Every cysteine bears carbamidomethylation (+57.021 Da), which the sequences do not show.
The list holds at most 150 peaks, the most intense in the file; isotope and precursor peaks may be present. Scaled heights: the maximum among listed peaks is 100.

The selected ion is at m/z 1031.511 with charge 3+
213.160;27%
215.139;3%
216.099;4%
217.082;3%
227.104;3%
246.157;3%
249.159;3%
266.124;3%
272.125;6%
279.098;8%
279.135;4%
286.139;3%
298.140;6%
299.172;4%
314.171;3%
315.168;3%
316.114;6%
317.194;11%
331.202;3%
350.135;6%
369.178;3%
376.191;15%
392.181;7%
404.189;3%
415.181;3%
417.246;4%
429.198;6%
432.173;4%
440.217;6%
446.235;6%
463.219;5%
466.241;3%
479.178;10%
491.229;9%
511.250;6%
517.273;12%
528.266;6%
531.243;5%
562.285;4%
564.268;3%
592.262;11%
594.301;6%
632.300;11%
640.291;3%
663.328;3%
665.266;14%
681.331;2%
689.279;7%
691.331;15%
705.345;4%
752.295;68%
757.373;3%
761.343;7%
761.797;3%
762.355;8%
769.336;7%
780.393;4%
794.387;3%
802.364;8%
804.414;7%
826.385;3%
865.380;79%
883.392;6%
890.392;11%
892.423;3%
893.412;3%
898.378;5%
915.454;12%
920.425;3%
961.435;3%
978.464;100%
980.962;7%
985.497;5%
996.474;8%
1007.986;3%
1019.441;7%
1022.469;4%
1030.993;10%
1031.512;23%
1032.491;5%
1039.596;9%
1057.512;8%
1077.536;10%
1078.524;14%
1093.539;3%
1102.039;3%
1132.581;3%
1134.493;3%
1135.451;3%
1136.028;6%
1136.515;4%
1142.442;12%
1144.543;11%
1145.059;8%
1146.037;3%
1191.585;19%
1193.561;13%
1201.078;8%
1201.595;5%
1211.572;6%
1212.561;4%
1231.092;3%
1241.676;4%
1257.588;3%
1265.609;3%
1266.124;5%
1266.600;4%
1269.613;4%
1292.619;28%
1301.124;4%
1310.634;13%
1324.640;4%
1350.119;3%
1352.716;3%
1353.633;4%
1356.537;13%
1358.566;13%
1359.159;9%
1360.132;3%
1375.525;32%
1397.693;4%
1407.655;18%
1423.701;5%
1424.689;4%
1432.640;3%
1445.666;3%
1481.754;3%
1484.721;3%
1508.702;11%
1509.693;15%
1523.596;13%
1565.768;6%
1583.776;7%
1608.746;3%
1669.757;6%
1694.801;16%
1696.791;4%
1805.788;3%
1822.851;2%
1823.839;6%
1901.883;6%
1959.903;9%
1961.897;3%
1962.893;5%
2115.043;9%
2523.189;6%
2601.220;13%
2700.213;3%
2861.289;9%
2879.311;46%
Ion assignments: 376.19 = y3 +NSR, 491.23 = y4 +D, 1078.52 = y9, 1509.69 = y13, 1608.75 = y14 +V, 1823.84 = y16 +QS, 980.96 = y17^2 +H, 1145.06 = y20^2 +SQI, 1201.60 = y21^2 +I, 1266.12 = y22^2 +E, 213.16 = b2 +VL, 562.29 = b5 +YDA, 691.33 = b6 +E, 804.41 = b7 +I, 1132.58 = b10 +SQI, 1397.69 = b12 +HQ, 1484.72 = b13 +S, 1583.78 = b14 +V, 1007.99 = b18^2, 1057.51 = b19^2 +V, 1359.16 = b24^2, 915.45 = y8-CH4SO, 961.44 = y8-H2O, 531.24 = y9-NH3^2, 1136.03 = y20-H2O^2, 1136.52 = y20-NH3^2, 1257.59 = y22-NH3^2, 2700.21 = y24-NH3, 1350.12 = y24-H2O^2, 1565.77 = b14-H2O, 1292.62 = b23-H2O^2, 1407.66 = b25-NH3^2, 314.17 = int AEI, 315.17 = int QSV, 316.11 = int DAE, 350.14 = int YDA, 392.18 = int LYD, 429.20 = int DAEI, 432.17 = int TDTN, 463.22 = int LYDA, 466.24 = int SQIH, 479.18 = int YDAE
Proposed sequence: VLYDAEISQIHQSVTDTNVILS(+27.99)M(+15.99)DNSR [35%]
Observed mass: 3091.511 Da

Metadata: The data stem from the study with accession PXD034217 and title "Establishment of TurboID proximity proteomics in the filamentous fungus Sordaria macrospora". The sample was prepared from Sordaria macrospora. Experimental condition: material: mycelium; medium: Sordaria Westergaard's medium with 50 nM biotin and 40 mg/L arginine; time: 4 days growth; treatment: biotin boost 10 µM, 30 min; extract: biotin affinity purification (Strep-Tactin). Enzyme used for proteolysis: trypsin. MS/MS acquired on Q Exactive HF. Multiply charged fragments may be listed at their singly charged m/z, since the data were charge-deconvoluted.